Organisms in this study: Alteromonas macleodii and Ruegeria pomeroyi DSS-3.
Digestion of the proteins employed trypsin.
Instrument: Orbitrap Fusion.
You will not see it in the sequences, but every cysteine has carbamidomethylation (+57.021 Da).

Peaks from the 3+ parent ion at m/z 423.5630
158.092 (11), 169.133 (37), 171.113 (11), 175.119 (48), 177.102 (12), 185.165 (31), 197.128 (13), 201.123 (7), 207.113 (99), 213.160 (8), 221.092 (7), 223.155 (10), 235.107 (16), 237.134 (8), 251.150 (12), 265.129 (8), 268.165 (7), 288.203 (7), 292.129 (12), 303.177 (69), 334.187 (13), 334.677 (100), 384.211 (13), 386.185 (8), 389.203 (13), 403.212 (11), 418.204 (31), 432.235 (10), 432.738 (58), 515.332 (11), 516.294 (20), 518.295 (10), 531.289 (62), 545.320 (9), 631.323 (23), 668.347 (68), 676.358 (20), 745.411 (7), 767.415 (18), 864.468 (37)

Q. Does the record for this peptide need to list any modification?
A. No, there is none to report.

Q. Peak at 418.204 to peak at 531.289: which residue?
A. With a residue mass of 113.084, leucine or isoleucine (L/I) matches the gap of 113.085.

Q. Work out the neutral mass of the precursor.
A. Evaluating 3 × (m/z − 1.00728) gives 1267.667 Da.

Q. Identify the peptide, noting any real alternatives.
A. AYGLPVHLDGAR 99%

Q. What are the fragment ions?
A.
y1: 175.119
y3: 303.177
y4: 418.204
y5: 531.289
y6: 668.347
y6(2+): 334.677
y7: 767.415
y7(2+): 384.211
y8: 864.468
y8(2+): 432.738
b2: 235.107
b3: 292.129
y1-17: 158.092
a2: 207.113
int PV-28: 169.133
int GL: 171.113
int PV: 197.128
int YG: 221.092
int HL-28: 223.155
int VH: 237.134
int HL: 251.150
int GLP: 268.165
int PVH: 334.187